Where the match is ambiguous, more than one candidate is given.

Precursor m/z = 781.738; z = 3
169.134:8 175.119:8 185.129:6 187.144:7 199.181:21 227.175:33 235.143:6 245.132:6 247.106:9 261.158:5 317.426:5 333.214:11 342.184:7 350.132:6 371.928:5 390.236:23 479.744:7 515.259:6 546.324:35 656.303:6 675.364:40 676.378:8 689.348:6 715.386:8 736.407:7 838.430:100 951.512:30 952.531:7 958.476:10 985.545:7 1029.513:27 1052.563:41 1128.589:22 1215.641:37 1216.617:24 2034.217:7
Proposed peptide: ILMPM(ox)INEAVYTLYEGVGSVK
Reliability: 60%
Close rivals: ILM(ox)PMINEAVYTLYEGVGSVK (prob. 40%)
These differ only in where the modification sits.
Organism: Paracoccus denitrificans
Precursor neutral mass: 2342.192 Da
Ions assigned for the leading candidate: 199.18 a2, 227.18 b2, 245.13 int(LM), 333.21 y3, 342.18 int(LMP), 390.24 y4, 546.32 y6, 675.36 y7, 715.39 b6, 838.43 y8, 951.51 y9, 958.48 b8, 1029.51 b9, 1052.56 y10, 1128.59 b10, 1215.64 y11

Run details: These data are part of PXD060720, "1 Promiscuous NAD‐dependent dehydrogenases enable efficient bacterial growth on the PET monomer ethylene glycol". The sample originates from Paracoccus denitrificans SD1. The study asks which enzymes let Paracoccus denitrificans grow on the PET monomer ethylene glycol. Label-free whole-cell proteomics compared cells grown on ethylene glycol with cells grown on glyoxylate, and also profiled laboratory-evolved strains grown on ethylene glycol. The protease used was trypsin. Instrument and fragmentation method: Orbitrap Exploris 480, HCD.